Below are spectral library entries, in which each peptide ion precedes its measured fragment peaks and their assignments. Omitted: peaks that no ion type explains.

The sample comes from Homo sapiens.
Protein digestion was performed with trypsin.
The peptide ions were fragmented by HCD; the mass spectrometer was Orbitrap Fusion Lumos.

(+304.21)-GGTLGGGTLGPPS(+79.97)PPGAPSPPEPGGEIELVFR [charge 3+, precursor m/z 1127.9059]
mz:720.378 int:100 = y13++ / mz:1075.604 int:96 = b10+ / mz:1116.602 int:85 = y10+ / mz:1623.833 int:69 = y15+ / mz:1018.583 int:46 = b9+ /
mz:1439.749 int:42 = y13+ / mz:905.500 int:40 = b8+ / mz:973.502 int:30 = y19++ / mz:1342.697 int:21 = y12+ / mz:1338.732 int:18 = b13-H3PO4+ /
mz:324.155 int:17 = int. PPE / mz:1000.572 int:14 = b9-H2O+ / mz:633.388 int:14 = b4+ / mz:1848.945 int:13 = y18+ / mz:887.490 int:11 = b8-H2O+ /
mz:558.805 int:11 = y10++ / mz:322.187 int:10 = y2+ / mz:990.588 int:10 = a9+ / mz:534.339 int:9 = y4+ / mz:1057.592 int:9 = b10-H2O+ /
mz:1133.575 int:9 = y23-H3PO4++ / mz:804.452 int:9 = b7+ / mz:877.504 int:8 = a8+ / mz:520.304 int:8 = b3+ / mz:1660.894 int:8 = b17-H3PO4+ /
mz:747.431 int:7 = b6+ / mz:690.410 int:7 = b5+ / mz:776.464 int:7 = y6+ / mz:323.171 int:7 = int. PPGA / mz:1751.891 int:7 = y17+
Confidence: highly likely
Also possible: (+304.21)-GGTLGGGTLGPPS(+79.97)PPGAPSPPEPGEGIELVFR: less likely

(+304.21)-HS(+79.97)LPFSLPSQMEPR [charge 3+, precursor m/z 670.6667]
mz:844.396 int:100 = y7+ / mz:624.378 int:56 = b3-H3PO4+ / mz:1044.511 int:28 = y9+ / mz:312.693 int:27 = b3-H3PO4++ / mz:272.171 int:24 = y2+ /
mz:314.149 int:21 = int. PFS-H2O / mz:511.294 int:19 = b2-H3PO4+ / mz:120.080 int:18 = immonium F / mz:747.344 int:14 = y6+ / mz:518.252 int:13 = b6-H2O++ /
mz:638.011 int:12 = precursor-H3PO4+++ / mz:332.160 int:11 = int. PFS / mz:1191.580 int:11 = y10+ / mz:957.480 int:11 = y8+ / mz:1288.633 int:9 = y11+ /
mz:422.702 int:9 = y7++ / mz:442.273 int:9 = b1+ / mz:256.151 int:8 = b2-H3PO4++
Confidence: almost certain